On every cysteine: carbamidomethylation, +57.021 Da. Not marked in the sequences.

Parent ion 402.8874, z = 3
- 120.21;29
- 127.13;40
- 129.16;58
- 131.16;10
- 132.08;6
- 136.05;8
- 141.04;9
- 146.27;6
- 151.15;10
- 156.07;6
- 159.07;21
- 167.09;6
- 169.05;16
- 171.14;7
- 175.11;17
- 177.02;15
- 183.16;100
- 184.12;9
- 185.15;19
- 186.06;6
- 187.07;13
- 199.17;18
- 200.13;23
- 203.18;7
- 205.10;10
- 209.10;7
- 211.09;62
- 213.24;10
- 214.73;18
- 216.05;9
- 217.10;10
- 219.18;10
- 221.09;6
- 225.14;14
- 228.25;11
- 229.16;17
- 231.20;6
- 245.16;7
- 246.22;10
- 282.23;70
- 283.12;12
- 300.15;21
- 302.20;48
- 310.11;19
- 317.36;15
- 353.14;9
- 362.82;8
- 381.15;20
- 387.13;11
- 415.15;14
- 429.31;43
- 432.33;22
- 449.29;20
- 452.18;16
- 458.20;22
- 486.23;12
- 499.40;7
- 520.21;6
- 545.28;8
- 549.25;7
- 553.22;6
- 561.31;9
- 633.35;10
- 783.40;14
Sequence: AGDHAPLIDAVK [0.99]
PTMs: none | Calculated monoisotopic mass: 1205.6404 Da | Mass error: -0.1 ppm | Share of listed intensity explained: 15% | From protein: Siderophore-interacting protein (MSMEI_2452, I7FBN4) | Location: 208-219 | Organism: Mycolicibacterium smegmatis | Residues whose order the peaks leave open: A1-G2, D3-H4, V11-K12
Fragment matches: 129.16 -> b2, 228.25 -> y2-H2O, 246.22 -> y2, 317.36 -> y3, 381.15 -> b4, 432.33 -> y4, 452.18 -> b5, 545.28 -> y5, 549.25 -> b6

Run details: Organism: Mycolicibacterium smegmatis. Sample details: material: whole cells; medium: Middlebrook 7H9; time: mid-exponential phase (OD600 0.8); genotype: nagA deletion mutant. Protease: trypsin. Source instrument: Orbitrap Fusion. Expect fragment mass errors of up to 0.5 m/z.